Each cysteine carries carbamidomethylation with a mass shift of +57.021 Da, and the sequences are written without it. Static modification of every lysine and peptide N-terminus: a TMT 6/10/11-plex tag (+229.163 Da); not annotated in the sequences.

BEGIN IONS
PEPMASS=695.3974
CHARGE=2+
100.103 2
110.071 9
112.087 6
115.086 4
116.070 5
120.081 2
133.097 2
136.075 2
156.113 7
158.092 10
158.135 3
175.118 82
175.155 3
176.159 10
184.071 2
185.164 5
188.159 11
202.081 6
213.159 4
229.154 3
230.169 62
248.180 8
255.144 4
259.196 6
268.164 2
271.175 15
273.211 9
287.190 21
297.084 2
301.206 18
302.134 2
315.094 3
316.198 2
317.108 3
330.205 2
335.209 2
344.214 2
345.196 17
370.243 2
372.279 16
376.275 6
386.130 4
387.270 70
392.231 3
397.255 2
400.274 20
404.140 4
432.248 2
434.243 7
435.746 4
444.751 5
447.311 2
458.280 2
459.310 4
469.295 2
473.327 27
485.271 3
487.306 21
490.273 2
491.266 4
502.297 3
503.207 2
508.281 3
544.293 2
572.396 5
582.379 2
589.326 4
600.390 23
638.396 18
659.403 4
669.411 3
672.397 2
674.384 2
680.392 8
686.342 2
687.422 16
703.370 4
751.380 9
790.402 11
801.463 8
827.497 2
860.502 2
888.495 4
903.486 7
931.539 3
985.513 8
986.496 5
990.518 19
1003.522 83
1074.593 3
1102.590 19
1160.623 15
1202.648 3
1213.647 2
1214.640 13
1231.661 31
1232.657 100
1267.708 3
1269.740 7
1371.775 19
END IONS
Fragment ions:
mz,ion
175.12,y1
387.27,y3
502.30,y4
589.33,y5
703.37,y6
790.40,y7
903.49,y8
990.52,y9
287.19,b1
400.27,b2
487.31,b3
600.39,b4
687.42,b5
801.46,b6
888.50,b7
1003.52,b8
1102.59,b9
158.09,y1-NH3
271.18,y2-NH3
370.24,y3-NH3
485.27,y4-NH3
686.34,y6-NH3
469.30,b3-H2O
582.38,b4-H2O
669.41,b5-H2O
985.51,b8-H2O
986.50,b8-NH3
259.20,a1
372.28,a2
459.31,a3
572.40,a4
860.50,a7
1074.59,a9
184.07,internal-SN-H2O
185.16,internal-VI-CO
202.08,internal-SN
213.16,internal-VI
302.13,internal-SDV
317.11,internal-NSD
404.14,internal-SNSD
112.09,Imm-R-NH3
230.17,whole tag
First choice: GLSLSNSDVIR
Posterior probability: 99%
Formula: C56[13C]4H105N16[15N]O20 | Mass error: -1.7 ppm | Bonds covered: 10 of 10 | Species: Nematostella vectensis | Stretches of unproven order: none

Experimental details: The sample analysed here came from Nematostella vectensis. Experimental condition: material: decellularized mesoglea (extracellular matrix). Protein digestion was performed with trypsin. The instrument was Q Exactive.